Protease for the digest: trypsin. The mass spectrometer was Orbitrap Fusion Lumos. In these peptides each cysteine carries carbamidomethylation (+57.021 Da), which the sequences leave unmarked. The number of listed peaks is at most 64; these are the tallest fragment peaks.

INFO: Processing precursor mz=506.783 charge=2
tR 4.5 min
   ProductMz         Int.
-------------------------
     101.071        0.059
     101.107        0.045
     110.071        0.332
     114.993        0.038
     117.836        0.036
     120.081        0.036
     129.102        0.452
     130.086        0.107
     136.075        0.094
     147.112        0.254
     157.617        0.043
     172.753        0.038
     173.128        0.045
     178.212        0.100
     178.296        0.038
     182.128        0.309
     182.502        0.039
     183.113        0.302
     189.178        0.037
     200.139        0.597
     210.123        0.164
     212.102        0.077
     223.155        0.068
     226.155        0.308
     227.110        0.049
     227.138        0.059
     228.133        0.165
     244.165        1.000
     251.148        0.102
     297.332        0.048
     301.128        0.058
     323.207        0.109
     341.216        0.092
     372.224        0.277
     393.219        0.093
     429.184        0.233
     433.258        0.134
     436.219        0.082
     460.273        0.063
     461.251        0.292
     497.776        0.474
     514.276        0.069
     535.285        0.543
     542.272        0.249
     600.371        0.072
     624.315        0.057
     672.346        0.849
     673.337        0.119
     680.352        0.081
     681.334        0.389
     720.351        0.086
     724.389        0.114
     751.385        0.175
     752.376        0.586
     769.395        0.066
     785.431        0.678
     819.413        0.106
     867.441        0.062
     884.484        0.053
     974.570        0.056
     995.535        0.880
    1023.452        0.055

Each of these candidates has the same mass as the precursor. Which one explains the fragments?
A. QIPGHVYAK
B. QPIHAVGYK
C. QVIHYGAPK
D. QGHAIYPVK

Selected: C, QVIHYGAPK.

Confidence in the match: 99%
Assignments: a1 = 101.071, immonium K = 101.107, immonium H = 110.071, y1-18 = 129.102, y1-17 = 130.086, immonium Y = 136.075, y1 = 147.112, a2 = 200.139, b2-18 = 210.123, IH-28 internal = 223.155, y2-18 = 226.155, y2-17 = 227.138, b2 = 228.133, y2 = 244.165, IH internal = 251.148, HY internal = 301.128, b3-18 = 323.207, b3 = 341.216, y4 = 372.224, y7^2 = 393.219, HYGA internal = 429.184, b4-18 = 460.273, b4-17 = 461.251, prec-18^2 = 497.776, y5 = 535.285, b5-17 = 624.315, y6 = 672.346, b6-18 = 680.352, b6-17 = 681.334, b7-18 = 751.385, b7-17 = 752.376, b7 = 769.395, y7 = 785.431, y8 = 884.484